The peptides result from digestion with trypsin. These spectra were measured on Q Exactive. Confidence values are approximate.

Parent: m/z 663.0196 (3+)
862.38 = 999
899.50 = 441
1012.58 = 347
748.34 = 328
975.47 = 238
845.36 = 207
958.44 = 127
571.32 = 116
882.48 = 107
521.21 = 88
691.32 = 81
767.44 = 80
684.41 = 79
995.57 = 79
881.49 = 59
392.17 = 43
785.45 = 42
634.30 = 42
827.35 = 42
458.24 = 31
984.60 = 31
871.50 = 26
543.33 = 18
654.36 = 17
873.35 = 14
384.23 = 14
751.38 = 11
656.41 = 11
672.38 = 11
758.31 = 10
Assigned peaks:
- y3, 392.17
- PGFGV internal, 458.24
- y4, 521.21
- a6, 543.33
- b6, 571.32
- y5, 634.30
- a7, 656.41
- b7, 684.41
- y6, 691.32
- y7, 748.34
- b8-H2O, 767.44
- b8, 785.45
- y8-NH3, 845.36
- y8, 862.38
- a9, 871.50
- b9-H2O, 881.49
- b9, 899.50
- y9-NH3, 958.44
- y9, 975.47
- b10, 1012.58
Shortlist:
1. LPGFGVITNIINGGLEC(+57.02)GR (prob. 99%)
Elemental formula: C87H143N25O26S | Theoretical neutral mass: 1986.0357 Da | Precursor error: +0.6 ppm | Share of listed intensity explained: 91% | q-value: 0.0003